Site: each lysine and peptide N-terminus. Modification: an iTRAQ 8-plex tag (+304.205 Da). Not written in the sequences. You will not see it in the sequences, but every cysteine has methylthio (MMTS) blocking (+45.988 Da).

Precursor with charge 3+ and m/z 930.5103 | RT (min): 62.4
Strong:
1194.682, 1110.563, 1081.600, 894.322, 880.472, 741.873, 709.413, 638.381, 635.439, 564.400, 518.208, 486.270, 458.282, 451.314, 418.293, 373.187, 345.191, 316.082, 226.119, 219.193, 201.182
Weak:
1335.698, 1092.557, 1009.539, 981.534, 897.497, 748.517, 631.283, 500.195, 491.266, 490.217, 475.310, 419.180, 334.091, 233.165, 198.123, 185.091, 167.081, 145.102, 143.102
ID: LGYAGNTEPQFIIPSCIAIK (confident, 99%)
Modifications: only the fixed ones
Elemental formula: C113[13C]14H205N29[15N]2O34S2
Mass error: -0.9 ppm
Intensity explained: 77%
Bonds covered: 15 of 19
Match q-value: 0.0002
Protein: Actin-related protein 3 (ACTR3, P61158)
Species: Homo sapiens
Observed mass: 2788.509 Da
Order taken from the database: G5-N6, P9-Q10, F11-I12, P14-S15
Ion assignments: int. PQ 226.119; y7 1081.600; b8 1110.563; int. PQF 373.187; y1 451.314; y3 635.439; y2 564.400; b3 638.381; b1 418.293; int. PQFI 486.270; int. PSCIA 518.208; b6 880.472; y8 1194.682; b4 709.413; int. PQ-28 198.123; int. PS 185.091; int. PS-18 167.081; b10 1335.698; b7 981.534; y4 748.517; y5 897.497; b2 475.310; b8-18 1092.557

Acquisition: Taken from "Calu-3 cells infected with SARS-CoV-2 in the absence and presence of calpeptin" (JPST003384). The sample under study is from Homo sapiens. Conditions of this sample: strain: Calu-3; material: cells. Proteolytic enzyme: trypsin. Run on TripleTOF 5600.